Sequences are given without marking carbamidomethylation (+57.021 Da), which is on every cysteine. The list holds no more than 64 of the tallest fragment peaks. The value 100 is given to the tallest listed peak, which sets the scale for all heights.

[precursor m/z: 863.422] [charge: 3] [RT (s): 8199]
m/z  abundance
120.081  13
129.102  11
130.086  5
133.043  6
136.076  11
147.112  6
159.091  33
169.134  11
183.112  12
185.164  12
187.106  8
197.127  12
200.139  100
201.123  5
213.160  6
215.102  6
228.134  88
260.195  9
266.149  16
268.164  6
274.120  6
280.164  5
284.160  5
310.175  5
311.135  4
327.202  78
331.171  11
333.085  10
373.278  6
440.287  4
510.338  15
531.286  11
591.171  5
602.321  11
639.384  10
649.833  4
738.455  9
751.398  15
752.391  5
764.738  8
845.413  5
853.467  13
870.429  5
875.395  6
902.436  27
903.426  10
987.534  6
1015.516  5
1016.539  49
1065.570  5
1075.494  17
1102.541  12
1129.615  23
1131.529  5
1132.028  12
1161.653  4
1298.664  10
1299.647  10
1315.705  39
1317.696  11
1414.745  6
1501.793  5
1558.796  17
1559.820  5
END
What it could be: {"NLVLCGDEEGSVWIYDVEHLLK": "90%"}
Mods: only the fixed ones
Matched intensity: 71%
From protein: Leucine-rich repeat and WD repeat-containing protein 1 (LRWD1, Q8BUI3)
Order not fixed by the main ion series: N1-L2, C5-E9
Assignments: a2 at 200.139 | b2 at 228.134 | b3 at 327.202 | y8 at 1016.539 | y10 at 1315.705 | Imm-W at 159.091 | y9 at 1129.615 | y13 at 1558.796 | y4 at 510.338 | y12^2+ at 751.398 | y7 at 853.467 | int LV-CO at 185.164 | y19^2+ isotope at 1132.028 | y1-H2O at 129.102 | Imm-Y at 136.076 | y10-NH3 at 1298.664 | int CGD at 333.085 | y5 at 639.384 | y2 at 260.195 | y6 at 738.455 | int SV at 187.106 | int DV at 215.102 | Imm-C(cam) at 133.043 | int LV at 213.160 | y1 at 147.112 | int LC at 274.120 | y11 at 1414.745 | y3 at 373.278 | y19^2+ at 1131.529 | b3-NH3 at 310.175 | y1-NH3 at 130.086 | y12 at 1501.793 | b4 at 440.287 | y10-NH3^2+ at 649.833

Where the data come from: The sample was obtained from Mus musculus. Digestion enzyme: trypsin. MS2 spectra: HCD, acquired on Orbitrap Fusion Lumos.